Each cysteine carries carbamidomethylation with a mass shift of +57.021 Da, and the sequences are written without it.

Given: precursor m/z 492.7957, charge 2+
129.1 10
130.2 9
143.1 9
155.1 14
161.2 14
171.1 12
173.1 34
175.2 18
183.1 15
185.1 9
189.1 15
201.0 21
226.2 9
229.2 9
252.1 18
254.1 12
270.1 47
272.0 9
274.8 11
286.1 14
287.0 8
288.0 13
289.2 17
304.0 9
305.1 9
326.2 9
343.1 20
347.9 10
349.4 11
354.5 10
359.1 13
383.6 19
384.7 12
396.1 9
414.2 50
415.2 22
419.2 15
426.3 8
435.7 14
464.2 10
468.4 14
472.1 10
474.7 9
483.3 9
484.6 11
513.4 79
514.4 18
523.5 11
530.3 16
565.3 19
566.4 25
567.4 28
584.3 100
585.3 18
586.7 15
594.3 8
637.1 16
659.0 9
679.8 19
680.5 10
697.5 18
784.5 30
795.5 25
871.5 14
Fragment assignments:
175.2 y(1)
343.1 y(3)
414.2 y(4)
513.4 y(5)
584.3 y(6)
697.5 y(7)
349.4 y(7)(2+)
784.5 y(8)
871.5 y(9)
201.0 b(2)
288.0 b(3)
326.2 y(3)-NH3
183.1 b(2)-H2O
270.1 b(3)-H2O
173.1 a(2)
514.4 y(5)+i
585.3 y(6)+i
Ranking:
- LSSLAVAPAR (0.99)
Mods: none
Intensity explained: 46%
Backbone bonds with an ion: 8 of 9

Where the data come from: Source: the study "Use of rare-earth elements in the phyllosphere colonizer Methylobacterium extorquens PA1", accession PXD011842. organism=Methylorubrum extorquens PA1. Sample details: strain: PA1; material: bacterial cells. Digestion was done with trypsin. Fragment spectra were generated by HCD and measured on Orbitrap Fusion. Fragment m/z values are accurate only to about 0.5.